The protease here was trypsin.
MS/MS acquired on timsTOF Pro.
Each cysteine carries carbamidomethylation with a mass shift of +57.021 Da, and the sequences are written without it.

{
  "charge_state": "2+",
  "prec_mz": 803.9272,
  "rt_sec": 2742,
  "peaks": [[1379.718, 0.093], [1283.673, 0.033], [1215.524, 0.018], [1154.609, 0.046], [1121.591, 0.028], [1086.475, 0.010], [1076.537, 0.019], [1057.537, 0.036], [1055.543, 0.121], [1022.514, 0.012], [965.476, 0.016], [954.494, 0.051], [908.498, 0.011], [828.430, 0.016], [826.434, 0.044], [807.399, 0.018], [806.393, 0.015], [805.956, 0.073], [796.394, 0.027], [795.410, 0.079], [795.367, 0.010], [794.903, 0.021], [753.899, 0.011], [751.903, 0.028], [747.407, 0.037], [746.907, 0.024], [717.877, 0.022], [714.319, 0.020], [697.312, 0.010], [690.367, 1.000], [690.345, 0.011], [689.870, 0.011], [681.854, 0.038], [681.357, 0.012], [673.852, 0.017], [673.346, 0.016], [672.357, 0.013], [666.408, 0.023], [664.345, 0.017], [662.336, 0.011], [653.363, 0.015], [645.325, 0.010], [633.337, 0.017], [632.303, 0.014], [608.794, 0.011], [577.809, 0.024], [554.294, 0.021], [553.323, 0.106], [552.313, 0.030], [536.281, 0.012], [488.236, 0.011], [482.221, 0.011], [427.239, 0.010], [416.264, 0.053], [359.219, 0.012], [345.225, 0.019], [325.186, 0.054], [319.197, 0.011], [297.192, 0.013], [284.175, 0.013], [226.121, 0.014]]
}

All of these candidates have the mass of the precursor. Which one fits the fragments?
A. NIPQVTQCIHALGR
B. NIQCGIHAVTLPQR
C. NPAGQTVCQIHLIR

NIPQVTQCIHALGR, labeled A. Matched b and y ions by option: 15 for A, 3 for B and 1 for C.

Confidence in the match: 0.99
Annotation: 226.121 internal PQ, 297.192 a3, 325.186 b3, 345.225 y3, 416.264 y4, 482.221 internal CIHA, 552.313 b5, 553.323 y5, 554.294 internal PQVTQ, 577.809 y10^2+, 653.363 b6, 666.408 y6, 681.357 y12-H2O^2+, 681.854 y12-NH3^2+, 690.367 y12^2+, 746.907 y13^2+, 747.407 y13^2+ iso1, 795.410 p-NH3^2+, 826.434 y7, 954.494 y8, 1055.543 y9, 1154.609 y10, 1379.718 y12